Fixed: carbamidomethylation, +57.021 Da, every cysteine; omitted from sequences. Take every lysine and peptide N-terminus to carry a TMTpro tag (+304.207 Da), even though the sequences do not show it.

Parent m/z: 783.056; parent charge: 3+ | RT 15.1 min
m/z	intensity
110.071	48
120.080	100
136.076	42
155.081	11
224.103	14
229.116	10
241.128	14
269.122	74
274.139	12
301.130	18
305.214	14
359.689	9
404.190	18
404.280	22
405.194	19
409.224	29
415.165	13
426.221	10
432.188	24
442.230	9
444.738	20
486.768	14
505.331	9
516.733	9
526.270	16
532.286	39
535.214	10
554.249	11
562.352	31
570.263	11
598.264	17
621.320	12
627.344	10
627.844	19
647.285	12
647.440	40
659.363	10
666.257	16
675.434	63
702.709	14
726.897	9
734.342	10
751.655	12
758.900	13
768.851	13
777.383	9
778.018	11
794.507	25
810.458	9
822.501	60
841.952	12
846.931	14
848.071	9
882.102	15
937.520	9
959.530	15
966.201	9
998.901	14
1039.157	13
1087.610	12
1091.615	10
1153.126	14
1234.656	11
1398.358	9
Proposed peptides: {"VTGLFPGNYVESIMHYTD": "high"}
Modified residues: only the fixed ones; Monoisotopic mass: 2346.1527 Da; Explained intensity: 42%; Bonds covered: 7 of 17; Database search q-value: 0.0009; From protein: Abl interactor 1 (ABI1, Q8IZP0); Protein positions: 491-508; Measured neutral mass: 2346.146 Da; Residues whose order the peaks leave open: P6-I13, H15-D18
Fragment ions:
F immonium: 120.080
b4: 675.434
b5: 822.501
H immonium: 110.071
Y immonium: 136.076
a4: 647.440
b3: 562.352
a5: 794.507
int(PGNY): 432.188
b1: 404.280
y5: 666.257
tag ion: 305.214
y4: 535.214
b2: 505.331
p-NH3 3+: 777.383

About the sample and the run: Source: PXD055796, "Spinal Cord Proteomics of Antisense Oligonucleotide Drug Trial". Species sampled: Homo sapiens. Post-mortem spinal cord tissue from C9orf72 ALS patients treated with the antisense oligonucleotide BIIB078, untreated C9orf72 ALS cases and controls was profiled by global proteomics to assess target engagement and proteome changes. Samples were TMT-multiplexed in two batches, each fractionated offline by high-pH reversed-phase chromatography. Sample conditions: run type: fraction series; material: spinal cord tissue; extract: high-pH reversed-phase peptide fraction; fraction: 05. Digested with trypsin. Which instrument and fragmentation? Orbitrap Astral and HCD.